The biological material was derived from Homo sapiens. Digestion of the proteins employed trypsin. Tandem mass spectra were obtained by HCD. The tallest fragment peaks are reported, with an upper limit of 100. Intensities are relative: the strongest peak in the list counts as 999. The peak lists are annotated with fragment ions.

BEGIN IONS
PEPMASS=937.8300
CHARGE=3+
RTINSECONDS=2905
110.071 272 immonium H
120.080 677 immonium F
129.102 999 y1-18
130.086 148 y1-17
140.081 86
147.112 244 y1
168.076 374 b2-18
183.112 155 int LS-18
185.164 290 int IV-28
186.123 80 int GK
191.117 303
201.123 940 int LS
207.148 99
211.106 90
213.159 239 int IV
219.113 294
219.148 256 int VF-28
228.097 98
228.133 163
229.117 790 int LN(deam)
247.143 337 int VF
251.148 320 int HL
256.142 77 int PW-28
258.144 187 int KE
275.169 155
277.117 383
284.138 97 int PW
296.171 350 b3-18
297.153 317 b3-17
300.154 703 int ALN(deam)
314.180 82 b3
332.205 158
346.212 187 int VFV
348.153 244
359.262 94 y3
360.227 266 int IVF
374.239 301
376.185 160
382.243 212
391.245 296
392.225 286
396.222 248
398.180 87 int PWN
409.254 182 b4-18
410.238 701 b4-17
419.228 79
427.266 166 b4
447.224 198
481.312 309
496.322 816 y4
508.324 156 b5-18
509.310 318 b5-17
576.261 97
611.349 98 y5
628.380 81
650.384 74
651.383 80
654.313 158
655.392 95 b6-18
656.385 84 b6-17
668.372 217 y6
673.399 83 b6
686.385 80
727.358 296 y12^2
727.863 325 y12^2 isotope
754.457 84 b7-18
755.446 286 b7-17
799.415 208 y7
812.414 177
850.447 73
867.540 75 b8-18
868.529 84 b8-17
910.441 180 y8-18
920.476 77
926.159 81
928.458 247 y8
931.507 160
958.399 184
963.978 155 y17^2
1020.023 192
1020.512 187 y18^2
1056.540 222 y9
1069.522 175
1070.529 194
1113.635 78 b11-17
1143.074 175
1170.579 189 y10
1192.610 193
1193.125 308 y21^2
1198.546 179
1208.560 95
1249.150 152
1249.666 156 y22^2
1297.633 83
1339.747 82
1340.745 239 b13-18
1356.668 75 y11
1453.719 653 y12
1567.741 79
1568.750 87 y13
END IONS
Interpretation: QGKIVFVLSSALN(deam)PWNKEMGDHLVK
Estimated confidence: 99%
PTMs: deamidation on N13
Elemental formula: C128H203N33O36S
Theoretical neutral mass: 2810.4789 Da
Error: -3.8 ppm
Explained intensity: 69%
Bonds covered: 17 of 24
Protein: 4-hydroxyphenylpyruvate dioxygenase (HPD, P32754)
Position in protein: 64-88
Organism: Homo sapiens
Order not fixed by the main ion series: Q1-K3, V5-F6, S9-L12, L23-V24